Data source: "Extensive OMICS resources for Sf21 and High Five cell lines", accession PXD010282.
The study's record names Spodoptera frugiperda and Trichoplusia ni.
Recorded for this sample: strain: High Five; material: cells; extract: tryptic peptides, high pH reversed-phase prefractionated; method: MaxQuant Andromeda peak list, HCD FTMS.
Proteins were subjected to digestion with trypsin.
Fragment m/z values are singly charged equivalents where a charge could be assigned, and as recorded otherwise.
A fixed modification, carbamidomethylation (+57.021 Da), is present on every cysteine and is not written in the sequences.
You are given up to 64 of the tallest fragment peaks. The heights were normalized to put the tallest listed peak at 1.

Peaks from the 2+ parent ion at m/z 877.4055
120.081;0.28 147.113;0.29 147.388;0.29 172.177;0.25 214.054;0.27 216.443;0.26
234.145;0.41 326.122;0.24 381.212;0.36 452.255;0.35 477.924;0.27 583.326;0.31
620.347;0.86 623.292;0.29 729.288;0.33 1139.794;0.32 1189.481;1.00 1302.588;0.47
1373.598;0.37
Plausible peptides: {"AYNDHQTTEEIAFSK": 0.90}
Elemental formula: C76H112N20O28 | Monoisotopic mass: 1752.7955 Da | Share of listed intensity explained: 47% | Bonds covered: 6 of 14 | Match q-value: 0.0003 | From protein: Rho guanine nucleotide exchange factor 1-like isoform X1 (LOC113497288, A0A7E5VW62) | Location: 816-830 | Order not fixed by the main ion series: A1-Q6, T7-E10
Fragment assignments:
mz,ion
147.113,y1
234.145,y2
381.212,y3
452.255,y4
729.288,b6
1189.481,b10
1373.598,b12
120.081,immonium F